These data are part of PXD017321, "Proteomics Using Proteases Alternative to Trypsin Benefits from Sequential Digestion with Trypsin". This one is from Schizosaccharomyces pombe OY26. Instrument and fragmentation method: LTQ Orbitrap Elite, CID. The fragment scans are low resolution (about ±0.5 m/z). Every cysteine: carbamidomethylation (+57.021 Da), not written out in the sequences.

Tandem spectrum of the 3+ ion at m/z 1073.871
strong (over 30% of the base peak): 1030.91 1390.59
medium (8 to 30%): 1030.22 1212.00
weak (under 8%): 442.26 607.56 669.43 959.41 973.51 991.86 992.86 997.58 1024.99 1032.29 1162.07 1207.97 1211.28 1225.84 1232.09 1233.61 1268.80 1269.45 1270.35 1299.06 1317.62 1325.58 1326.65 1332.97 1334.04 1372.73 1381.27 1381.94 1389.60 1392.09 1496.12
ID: DGFGTFFSETGQGKFVPRSIYVDLEPNVI
Confidence in the match: 60%
Precursor neutral mass: 3218.591 Da
Assignments:
1030.22: b28+++ or y28-NH3+++
1389.60: b25++
1325.58: b24++
1268.80: b23++
1211.28: b22++
442.26: y4